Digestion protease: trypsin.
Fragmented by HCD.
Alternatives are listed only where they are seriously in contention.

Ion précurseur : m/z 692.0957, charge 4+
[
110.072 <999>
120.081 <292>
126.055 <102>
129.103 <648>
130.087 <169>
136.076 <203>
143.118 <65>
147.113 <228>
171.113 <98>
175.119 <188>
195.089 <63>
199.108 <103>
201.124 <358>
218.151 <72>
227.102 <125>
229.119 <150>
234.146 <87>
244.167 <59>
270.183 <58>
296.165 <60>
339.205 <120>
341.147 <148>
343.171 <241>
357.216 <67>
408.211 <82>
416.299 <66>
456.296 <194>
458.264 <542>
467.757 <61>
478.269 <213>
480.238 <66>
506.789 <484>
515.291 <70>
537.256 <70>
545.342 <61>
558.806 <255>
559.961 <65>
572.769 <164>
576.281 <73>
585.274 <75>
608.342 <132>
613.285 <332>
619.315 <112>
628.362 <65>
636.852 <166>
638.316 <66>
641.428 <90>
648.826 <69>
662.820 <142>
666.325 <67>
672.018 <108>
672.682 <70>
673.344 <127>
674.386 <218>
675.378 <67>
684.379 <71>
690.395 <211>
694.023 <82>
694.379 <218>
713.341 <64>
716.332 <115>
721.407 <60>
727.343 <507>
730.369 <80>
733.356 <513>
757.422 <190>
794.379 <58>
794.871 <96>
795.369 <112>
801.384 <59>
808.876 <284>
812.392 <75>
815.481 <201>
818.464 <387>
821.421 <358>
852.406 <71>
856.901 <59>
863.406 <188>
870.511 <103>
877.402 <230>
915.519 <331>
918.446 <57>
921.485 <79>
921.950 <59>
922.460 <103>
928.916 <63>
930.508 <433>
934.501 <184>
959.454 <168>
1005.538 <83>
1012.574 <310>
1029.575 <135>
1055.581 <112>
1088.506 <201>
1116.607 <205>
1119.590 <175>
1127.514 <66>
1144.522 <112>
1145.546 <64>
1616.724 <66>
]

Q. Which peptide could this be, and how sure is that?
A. ARDPPTSSFEHVEYHPPPSLISSSK (confidence 0.99)

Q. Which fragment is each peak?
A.
* 110.07 = H immonium
* 129.10 = y1-H2O
* 458.26 = y9++
* 727.34 = b13++
* 506.79 = y10++
* 818.46 = y8
* 201.12 = int SL
* 613.29 = b11++
* 915.52 = y9
* 1012.57 = y10
* 120.08 = F immonium
* 808.88 = b14++
* 343.17 = b3
* 877.40 = b15++
* 147.11 = y1
* 136.08 = Y immonium
* 1088.51 = b10
* 130.09 = y1-NH3
* 959.45 = b9
* 229.12 = int VE
* 662.82 = b12++
* 795.37 = b8-NH3
* 199.11 = int PT
* 922.46 = precursor+++
* 171.11 = int PT-CO
* 234.15 = y2
* 408.21 = y4
* 585.27 = b15+++
* 812.39 = b8
* 480.24 = b9++
* 1616.72 = b14
* 559.96 = y15+++
* 721.41 = y7
* 794.38 = b8-H2O

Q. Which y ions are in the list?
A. y1, y2, y4, y7, y8, y9, y10 and y15.

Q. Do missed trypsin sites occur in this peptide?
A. 1 in total, after R2.

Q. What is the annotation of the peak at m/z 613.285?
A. The signal at m/z 613.285 is annotated b11++: the first 11 residues (ARDPPTSSFEH), charge 2+.